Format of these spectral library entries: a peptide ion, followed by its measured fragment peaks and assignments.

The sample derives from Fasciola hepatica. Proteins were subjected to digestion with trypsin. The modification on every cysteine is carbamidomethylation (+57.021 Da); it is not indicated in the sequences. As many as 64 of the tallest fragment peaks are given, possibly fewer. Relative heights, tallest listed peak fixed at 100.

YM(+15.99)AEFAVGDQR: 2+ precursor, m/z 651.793
136.08=8.7 "immonium Y"
219.08=3.5
219.11=6.1 "int FA"
230.08=53.5
247.10=2.1
247.11=4.1
285.17=2.3 "y2-18"
294.08=6.8
294.09=3.1
303.18=42.0 "y2"
311.10=43.1 "b2"
318.15=2.1
348.12=2.1 "int M(+15.99)AE"
348.16=3.0
364.14=2.1
382.14=19.6 "b3"
418.20=6.6 "y3"
447.18=3.1
448.19=2.2
458.20=3.7 "y4-17"
475.22=32.8 "y4"
475.24=9.2
483.18=3.3
493.17=2.2 "b4-18"
495.19=2.8 "int M(+15.99)AEF"
511.18=13.0 "b4"
511.20=3.9
570.27=3.7 "y10(2+)"
574.28=5.2
574.29=19.0 "y5"
574.31=3.9
602.27=3.1
630.25=3.4
645.32=18.3
645.34=12.7 "y6"
645.37=2.2
658.27=6.6
665.27=2.6
665.31=5.6
684.27=2.3
701.31=2.7
729.29=11.4 "b6"
764.35=3.5
792.37=9.7
792.40=35.8 "y7"
792.43=10.5
800.36=3.5 "a7"
828.36=13.6 "b7"
903.43=4.7 "y8-18"
921.43=14.1 "y8"
921.46=5.2
921.48=6.6
922.46=6.1
956.47=4.4
975.45=2.3 "y9-17"
992.48=100.0 "y9"
992.51=28.6
993.46=10.2
1000.40=3.2 "b9"
1139.54=3.7
1238.56=7.8
1238.62=6.8
1284.58=3.0
1302.58=95.1 "prec"
Est. probability: 0.99

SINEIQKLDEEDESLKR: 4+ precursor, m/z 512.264
102.06=2.0 "immonium E"
129.10=1.8
173.13=42.9 "a2"
175.12=2.3 "y1"
201.13=9.5 "b2"
216.10=3.1
219.15=1.9
226.08=3.1 "int NE-18"
240.13=2.0
244.09=11.0 "int NE"
247.14=2.0
357.18=5.0 "int INE"
374.20=1.8 "y6(2+)"
416.30=2.4 "y3"
430.22=3.2 "y7-17(2+)"
468.25=2.5
491.26=1.9
503.33=7.5 "y4"
571.96=2.7
610.29=2.0
614.36=3.0 "y5-18"
614.39=1.9
632.37=2.4 "y5"
632.38=7.9
709.39=1.9
736.85=2.2
745.37=6.9 "y12(2+)"
747.40=8.5 "y6"
747.42=4.5
801.94=5.5
841.45=2.0
876.42=3.1
876.45=4.4 "y7"
987.45=3.3
1005.47=4.9
1005.49=4.3 "y8"
1062.53=1.9
1102.50=2.4 "y9-18"
1120.50=3.4
1120.51=8.1 "y9"
1120.53=4.2
1233.57=4.1
1233.58=3.1 "y10"
1233.61=4.2
1233.62=2.9
1288.64=7.6
1288.67=2.5
1361.68=8.8 "y11"
1471.72=5.5 "y12-18"
1473.72=3.6
1489.74=2.7 "y12"
1490.76=4.0
1584.79=2.8 "y13-18"
1602.81=12.1
1602.82=7.1 "y13"
1713.90=2.0 "y14-18"
1731.87=11.9 "y14"
1741.87=2.9
1809.87=3.4
1828.91=9.6 "y15-17"
1845.92=100.0 "y15"
1958.99=2.6 "y16"
2028.01=3.5
2046.04=27.3 "prec"
Est. probability: 0.99